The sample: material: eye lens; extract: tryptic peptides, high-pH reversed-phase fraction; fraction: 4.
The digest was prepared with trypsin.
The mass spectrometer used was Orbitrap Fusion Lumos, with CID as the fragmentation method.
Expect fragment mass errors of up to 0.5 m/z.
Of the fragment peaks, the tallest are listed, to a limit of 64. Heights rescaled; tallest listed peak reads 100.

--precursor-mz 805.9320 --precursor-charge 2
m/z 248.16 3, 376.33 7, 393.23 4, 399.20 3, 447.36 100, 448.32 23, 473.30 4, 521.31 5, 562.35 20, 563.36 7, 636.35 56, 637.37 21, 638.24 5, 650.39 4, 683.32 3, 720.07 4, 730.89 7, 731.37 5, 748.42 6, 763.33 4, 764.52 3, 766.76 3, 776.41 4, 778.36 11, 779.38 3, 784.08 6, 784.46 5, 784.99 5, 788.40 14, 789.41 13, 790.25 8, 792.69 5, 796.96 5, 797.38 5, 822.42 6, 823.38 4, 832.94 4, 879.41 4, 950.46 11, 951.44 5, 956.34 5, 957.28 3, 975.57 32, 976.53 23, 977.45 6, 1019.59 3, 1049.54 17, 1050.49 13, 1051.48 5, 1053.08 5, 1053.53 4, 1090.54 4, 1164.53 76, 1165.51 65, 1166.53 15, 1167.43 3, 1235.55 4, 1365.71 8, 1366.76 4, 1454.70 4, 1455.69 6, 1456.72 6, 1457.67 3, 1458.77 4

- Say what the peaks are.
  376.33  y1 +K[+229.1629]
447.36  y2 +A
562.35  y3 +D
975.57  y7
1090.54  y8 +D
393.23  b1 +[+229.1629]-Y
521.31  b2 +Q
636.35  b3 +D
822.42  b4 +W
879.41  b5 +G
950.46  b6 +A
1049.54  b7 +V
1164.53  b8 +D
1235.55  b9 +A
796.96  p-H2O^2+
448.32  y2 M+1
563.36  y3 M+1
637.37  b3 M+1
823.38  b4 M+1
951.44  b6 M+1
976.53  y7 M+1
1050.49  b7 M+1
1165.51  b8 M+1

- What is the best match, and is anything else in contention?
  [+229.1629]-YQDWGAVDAK[+229.1629]
Conf.: almost certain, 99%

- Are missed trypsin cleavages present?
  None present.

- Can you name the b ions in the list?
  b1, b2, b3, b4, b5, b6, b7, b8 and b9.

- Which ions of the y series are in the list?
  y1, y2, y3, y7 and y8.